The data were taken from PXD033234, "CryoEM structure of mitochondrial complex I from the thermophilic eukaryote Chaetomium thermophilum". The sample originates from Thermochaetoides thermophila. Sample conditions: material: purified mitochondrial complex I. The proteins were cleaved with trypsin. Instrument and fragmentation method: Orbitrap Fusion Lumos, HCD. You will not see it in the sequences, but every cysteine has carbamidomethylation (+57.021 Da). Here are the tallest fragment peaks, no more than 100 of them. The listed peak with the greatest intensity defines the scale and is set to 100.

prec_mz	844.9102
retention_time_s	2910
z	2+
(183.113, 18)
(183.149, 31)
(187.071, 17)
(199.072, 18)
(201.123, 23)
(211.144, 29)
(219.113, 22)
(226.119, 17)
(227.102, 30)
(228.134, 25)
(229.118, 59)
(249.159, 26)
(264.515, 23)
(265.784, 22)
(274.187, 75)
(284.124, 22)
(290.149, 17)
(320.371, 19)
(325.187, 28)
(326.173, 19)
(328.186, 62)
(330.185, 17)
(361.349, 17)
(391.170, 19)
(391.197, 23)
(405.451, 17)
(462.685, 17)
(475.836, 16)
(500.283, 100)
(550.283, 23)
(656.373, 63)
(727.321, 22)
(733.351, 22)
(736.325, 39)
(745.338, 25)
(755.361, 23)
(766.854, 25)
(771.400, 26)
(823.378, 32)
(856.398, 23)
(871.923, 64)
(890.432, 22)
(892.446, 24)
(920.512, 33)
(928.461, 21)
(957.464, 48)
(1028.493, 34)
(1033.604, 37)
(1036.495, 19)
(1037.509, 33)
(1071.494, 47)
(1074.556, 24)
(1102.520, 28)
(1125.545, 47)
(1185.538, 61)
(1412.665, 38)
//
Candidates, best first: {"YLNLNTFGTDMMLR": "90%"}
Modified residues: none
Formula: C74H117N19O22S2
Calculated monoisotopic mass: 1687.8062 Da
Share of listed intensity explained: 14%
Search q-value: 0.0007
Measured neutral mass: 1687.806 Da
Peak assignments: [(550.283, "y4"), (823.378, "y7"), (1071.494, "y9"), (1185.538, "y10"), (1412.665, "y12"), (391.197, "b3"), (249.159, "a2")]